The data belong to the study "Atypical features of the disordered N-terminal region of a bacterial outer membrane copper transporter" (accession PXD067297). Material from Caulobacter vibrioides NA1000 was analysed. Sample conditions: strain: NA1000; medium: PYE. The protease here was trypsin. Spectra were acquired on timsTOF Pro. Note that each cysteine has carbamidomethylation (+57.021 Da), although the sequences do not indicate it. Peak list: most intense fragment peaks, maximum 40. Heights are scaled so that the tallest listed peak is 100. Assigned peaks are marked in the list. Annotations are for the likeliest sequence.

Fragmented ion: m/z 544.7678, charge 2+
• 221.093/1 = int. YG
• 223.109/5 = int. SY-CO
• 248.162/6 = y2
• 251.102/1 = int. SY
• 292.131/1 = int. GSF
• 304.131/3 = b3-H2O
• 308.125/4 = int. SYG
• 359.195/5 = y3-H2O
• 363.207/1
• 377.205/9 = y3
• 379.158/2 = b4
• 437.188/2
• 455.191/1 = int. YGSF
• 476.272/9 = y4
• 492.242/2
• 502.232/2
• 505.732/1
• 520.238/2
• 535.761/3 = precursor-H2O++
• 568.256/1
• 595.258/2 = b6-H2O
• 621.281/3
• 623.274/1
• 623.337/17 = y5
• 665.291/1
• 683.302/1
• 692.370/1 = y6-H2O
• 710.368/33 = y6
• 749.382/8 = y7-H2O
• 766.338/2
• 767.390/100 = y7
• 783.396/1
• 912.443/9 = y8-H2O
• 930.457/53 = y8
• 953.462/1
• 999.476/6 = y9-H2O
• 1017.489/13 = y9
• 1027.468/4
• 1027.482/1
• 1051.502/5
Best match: ASYGSFVETK - 99%
Molecular formula: C49H73N11O17; Calculated mass: 1087.5186 Da; Precursor error: +2.3 ppm; Bond coverage: 8 of 9; From protein: Stalk cross-band protein StpA (stpA, A0A0H3CCF8); Residues: 279-288; Organism: Caulobacter vibrioides; Residues the ladder does not order: T9-K10